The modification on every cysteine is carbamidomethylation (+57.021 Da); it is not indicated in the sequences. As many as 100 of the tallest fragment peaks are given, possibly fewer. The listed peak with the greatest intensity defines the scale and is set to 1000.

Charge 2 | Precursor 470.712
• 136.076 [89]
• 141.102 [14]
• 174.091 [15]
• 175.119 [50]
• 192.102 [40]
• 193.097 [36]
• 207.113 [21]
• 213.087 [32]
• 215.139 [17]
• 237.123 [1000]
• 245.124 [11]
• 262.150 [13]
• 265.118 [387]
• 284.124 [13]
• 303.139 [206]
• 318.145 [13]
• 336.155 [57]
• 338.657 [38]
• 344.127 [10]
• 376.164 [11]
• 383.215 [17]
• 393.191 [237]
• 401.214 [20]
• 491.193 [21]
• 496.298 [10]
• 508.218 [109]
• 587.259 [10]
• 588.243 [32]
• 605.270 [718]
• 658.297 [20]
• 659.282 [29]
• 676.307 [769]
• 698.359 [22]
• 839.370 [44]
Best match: TYAPDMSR (99%)
Modified residues: none
Protein: Chymotrypsin-like elastase family member 2B (CELA2B, P08218)
Organism: Homo sapiens
Order not shown by the fragments: none
Assigned peaks: 136.076 (Y immonium) | 175.119 (y1) | 213.087 (internal-PD) | 237.123 (a2) | 245.124 (y2-NH3) | 262.150 (y2) | 265.118 (b2) | 284.124 (internal-APD) | 303.139 (y5^2) | 318.145 (b3-H2O) | 336.155 (b3) | 338.657 (y6^2) | 344.127 (internal-PDM) | 376.164 (y3-NH3) | 393.191 (y3) | 491.193 (y4-NH3) | 508.218 (y4) | 587.259 (y5-H2O) | 588.243 (y5-NH3) | 605.270 (y5) | 658.297 (y6-H2O) | 659.282 (y6-NH3) | 676.307 (y6) | 839.370 (y7)

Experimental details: Origin (species): Homo sapiens. The peptide ions were fragmented by HCD.